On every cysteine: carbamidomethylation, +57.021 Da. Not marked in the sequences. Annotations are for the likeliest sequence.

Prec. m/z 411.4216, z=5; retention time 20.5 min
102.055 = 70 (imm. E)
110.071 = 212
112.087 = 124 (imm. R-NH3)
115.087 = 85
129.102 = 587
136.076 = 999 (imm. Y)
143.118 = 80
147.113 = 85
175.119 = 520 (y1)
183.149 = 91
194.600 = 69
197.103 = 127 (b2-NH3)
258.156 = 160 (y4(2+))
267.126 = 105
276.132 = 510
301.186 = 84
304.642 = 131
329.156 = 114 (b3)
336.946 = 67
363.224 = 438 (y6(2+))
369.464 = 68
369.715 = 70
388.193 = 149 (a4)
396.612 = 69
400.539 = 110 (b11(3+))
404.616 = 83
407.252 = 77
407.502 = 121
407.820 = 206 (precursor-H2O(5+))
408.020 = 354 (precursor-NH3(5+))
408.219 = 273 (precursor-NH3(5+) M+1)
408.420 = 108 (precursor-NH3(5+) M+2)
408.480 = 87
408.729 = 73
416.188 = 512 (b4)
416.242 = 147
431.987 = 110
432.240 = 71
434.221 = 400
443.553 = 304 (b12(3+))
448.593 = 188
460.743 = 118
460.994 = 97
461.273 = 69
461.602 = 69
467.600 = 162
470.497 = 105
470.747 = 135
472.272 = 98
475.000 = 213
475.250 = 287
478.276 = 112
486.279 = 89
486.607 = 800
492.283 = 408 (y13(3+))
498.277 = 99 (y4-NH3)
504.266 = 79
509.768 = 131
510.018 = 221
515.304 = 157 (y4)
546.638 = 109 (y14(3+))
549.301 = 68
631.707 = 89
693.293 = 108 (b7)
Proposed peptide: GRDSYGGPPRREPLPSRR
How sure: 90%
Monoisotopic mass: 2052.0726 Da
Matched intensity: 45%
Bond coverage: 8 of 17
Neutral mass: 2052.072 Da
Stretches of unproven order: G1-D3, P8-R11, P13-L14, P15-R17

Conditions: The sample was prepared from Homo sapiens. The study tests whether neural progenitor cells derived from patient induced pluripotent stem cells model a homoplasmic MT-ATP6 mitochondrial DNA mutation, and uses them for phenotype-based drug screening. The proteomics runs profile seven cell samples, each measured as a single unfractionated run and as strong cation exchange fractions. Digestion enzyme: trypsin. Ion dissociation was performed by HCD.